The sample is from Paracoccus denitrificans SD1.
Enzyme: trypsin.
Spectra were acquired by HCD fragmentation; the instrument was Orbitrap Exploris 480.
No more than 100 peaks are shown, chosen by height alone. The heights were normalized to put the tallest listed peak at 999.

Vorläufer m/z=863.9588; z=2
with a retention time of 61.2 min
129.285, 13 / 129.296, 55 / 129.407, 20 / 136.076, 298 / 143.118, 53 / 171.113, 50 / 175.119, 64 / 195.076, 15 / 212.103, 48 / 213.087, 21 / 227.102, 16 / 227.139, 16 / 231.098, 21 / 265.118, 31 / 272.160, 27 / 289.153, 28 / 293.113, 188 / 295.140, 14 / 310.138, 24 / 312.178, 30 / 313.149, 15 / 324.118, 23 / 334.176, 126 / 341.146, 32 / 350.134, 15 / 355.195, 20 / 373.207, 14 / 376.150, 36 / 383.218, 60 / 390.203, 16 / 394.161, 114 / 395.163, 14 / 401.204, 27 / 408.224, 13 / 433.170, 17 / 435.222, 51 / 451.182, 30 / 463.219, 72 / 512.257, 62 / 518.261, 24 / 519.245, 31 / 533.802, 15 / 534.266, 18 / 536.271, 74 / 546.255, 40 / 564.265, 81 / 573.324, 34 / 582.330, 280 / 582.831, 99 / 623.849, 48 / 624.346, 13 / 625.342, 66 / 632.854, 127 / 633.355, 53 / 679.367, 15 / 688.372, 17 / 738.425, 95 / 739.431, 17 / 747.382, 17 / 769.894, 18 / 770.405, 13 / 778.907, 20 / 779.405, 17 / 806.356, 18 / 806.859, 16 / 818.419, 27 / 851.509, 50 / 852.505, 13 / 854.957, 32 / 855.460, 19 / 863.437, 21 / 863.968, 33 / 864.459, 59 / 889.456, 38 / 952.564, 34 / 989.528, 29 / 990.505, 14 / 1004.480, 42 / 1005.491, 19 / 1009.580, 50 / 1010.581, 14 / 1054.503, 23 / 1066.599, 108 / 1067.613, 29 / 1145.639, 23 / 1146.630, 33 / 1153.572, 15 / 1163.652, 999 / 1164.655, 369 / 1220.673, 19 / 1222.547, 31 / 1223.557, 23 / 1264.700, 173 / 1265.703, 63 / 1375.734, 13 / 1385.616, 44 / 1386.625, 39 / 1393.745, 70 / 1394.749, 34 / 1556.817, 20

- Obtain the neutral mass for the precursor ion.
  Take the m/z, subtract 1.00728, multiply what remains by 2, and you get 1725.903 Da.

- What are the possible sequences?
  {"GIYETPGGTILLEAHR": 0.99}

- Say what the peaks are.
  136.076 [immonium Y]; 143.118 [a(2)]; 171.113 [b(2)]; 175.119 [y(1)]; 212.103 [internal-PGG]; 213.087 [internal-ET-H2O]; 231.098 [internal-ET]; 265.118 [internal-YE-CO]; 272.160 [internal-GTI]; 293.113 [internal-YE]; 312.178 [y(2)]; 313.149 [internal-TPGG]; 334.176 [b(3)]; 376.150 [internal-YET-H2O]; 383.218 [y(3)]; 394.161 [internal-YET]; 395.163 [internal-YET 13C]; 435.222 [a(4)]; 463.219 [b(4)]; 512.257 [y(4)]; 533.802 [y(10)++]; 536.271 [a(5)]; 546.255 [b(5)-H2O]; 564.265 [b(5)]; 573.324 [y(11)-H2O++]; 582.330 [y(11)++]; 582.831 [y(11)++ 13C]; 623.849 [y(12)-H2O++]; 624.346 [y(12)-H2O++ 13C]; 625.342 [y(5)]; 632.854 [y(12)++]; 633.355 [y(12)++ 13C]; 688.372 [y(13)-H2O++]; 738.425 [y(6)]; 739.431 [y(6) 13C]; 769.894 [y(14)-H2O++]; 778.907 [y(14)++]; 779.405 [y(14)++ 13C]; 851.509 [y(7)]; 852.505 [y(7) 13C]; 854.957 [precursor-H2O++]; 855.460 [precursor-H2O++ 13C]; 952.564 [y(8)]; 1009.580 [y(9)]; 1010.581 [y(9) 13C]; 1066.599 [y(10)]; 1145.639 [y(11)-H2O]; 1146.630 [y(11)-NH3]; 1163.652 [y(11)]; 1164.655 [y(11) 13C]; 1264.700 [y(12)]; 1265.703 [y(12) 13C]; 1375.734 [y(13)-H2O]; 1393.745 [y(13)]; 1394.749 [y(13) 13C]; 1556.817 [y(14)]

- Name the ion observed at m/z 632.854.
  The peak at m/z 632.854 is y(12)++: the last 12 residues (TPGGTILLEAHR), charge 2+.

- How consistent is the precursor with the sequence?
  Error -1.1 ppm vs. calculated m/z 863.9598.

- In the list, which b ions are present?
  b2, b3, b4 and b5.

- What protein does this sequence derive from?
  Argininosuccinate synthase (argG, A1AZB7), residues 277 to 292.